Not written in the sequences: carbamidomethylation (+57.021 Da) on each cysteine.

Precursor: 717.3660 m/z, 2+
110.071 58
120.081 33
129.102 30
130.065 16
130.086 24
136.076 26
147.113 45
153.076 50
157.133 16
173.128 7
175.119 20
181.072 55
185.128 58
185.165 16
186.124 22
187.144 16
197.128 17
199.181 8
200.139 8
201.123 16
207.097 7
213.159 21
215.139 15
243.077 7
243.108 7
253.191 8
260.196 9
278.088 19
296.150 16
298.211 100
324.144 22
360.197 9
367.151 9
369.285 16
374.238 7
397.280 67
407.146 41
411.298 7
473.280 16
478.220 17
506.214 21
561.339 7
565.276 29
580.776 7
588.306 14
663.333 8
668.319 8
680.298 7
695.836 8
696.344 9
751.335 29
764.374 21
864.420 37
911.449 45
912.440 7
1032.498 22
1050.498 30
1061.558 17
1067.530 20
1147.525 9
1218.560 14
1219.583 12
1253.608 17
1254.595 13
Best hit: LAAQWLADGTMTR
Probability correct: 0.90
Mods: none | Formula: C62H100N18O19S | Theoretical neutral mass: 1432.7133 Da | Matched intensity: 19% | Backbone bonds with an ion: 7 of 12 | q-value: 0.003 | Protein: Uncharacterized protein YFR018C (YFR018C, P43599) | Protein positions: 210-222 | Taxon: Saccharomyces cerevisiae | Order not fixed by the main ion series: L1-A2, A3-Q4, G9-T12
Peak identities:
- a2, 157.133
- y1, 175.119
- b2, 185.128
- y5, 565.276
- y10-H2O^2, 580.776
- y6, 680.298
- y7, 751.335
- y8, 864.420
- y9-H2O, 1032.498
- y9, 1050.498

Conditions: Biological source: Saccharomyces cerevisiae. Recorded for this sample: strain: S288c (ATCC 204508); material: tryptic digest of whole cells with spiked-in protein digests; spike-in mixture: sample 1. The proteins underwent trypsin digestion. Instrument used: Q Exactive. Fragmentation used: HCD.